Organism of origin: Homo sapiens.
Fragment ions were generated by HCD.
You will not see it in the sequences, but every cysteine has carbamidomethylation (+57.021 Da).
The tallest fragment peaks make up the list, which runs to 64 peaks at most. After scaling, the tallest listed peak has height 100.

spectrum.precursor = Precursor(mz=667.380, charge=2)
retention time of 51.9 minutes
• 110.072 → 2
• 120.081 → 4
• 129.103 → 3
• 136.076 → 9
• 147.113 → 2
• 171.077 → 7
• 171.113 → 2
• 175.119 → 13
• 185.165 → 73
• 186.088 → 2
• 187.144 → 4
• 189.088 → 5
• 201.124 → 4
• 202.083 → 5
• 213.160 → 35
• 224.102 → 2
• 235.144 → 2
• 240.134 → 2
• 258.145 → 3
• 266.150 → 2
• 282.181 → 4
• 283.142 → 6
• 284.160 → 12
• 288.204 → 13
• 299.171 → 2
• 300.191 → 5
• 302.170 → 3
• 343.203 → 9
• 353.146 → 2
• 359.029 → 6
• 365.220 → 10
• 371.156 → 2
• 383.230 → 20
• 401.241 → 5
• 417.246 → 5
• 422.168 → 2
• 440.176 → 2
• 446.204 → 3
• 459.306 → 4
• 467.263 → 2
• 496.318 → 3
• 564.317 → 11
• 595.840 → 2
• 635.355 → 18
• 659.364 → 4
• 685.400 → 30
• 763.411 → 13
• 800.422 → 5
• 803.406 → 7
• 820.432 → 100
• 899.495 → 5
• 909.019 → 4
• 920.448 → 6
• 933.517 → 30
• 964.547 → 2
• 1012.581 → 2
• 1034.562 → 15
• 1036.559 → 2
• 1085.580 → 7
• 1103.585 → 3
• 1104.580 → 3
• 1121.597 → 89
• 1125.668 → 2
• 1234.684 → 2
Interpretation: VISTIGQAFELR, 0.99
Modifications: none
Theoretical neutral mass: 1332.7402 Da
Intensity explained: 78%
Residues whose order the peaks leave open: none
Fragment matches: {"120.081": "F immonium", "171.077": "internal-ST-H2O", "171.113": "internal-IG", "175.119": "y1", "185.165": "a2", "186.088": "internal-GQ", "189.088": "internal-ST", "201.124": "internal-IS", "213.160": "b2", "282.181": "b3-H2O", "284.160": "internal-IST-H2O", "288.204": "y2", "299.171": "internal-IGQ", "300.191": "b3", "302.170": "internal-IST", "383.230": "b4-H2O", "401.241": "b4", "417.246": "y3", "467.263": "y8^2", "496.318": "b5-H2O", "564.317": "y4", "635.355": "y5", "763.411": "y6", "803.406": "y7-NH3", "820.432": "y7", "899.495": "b9-H2O", "933.517": "y8", "1034.562": "y9", "1103.585": "y10-H2O", "1104.580": "y10-NH3", "1121.597": "y10", "1234.684": "y11"}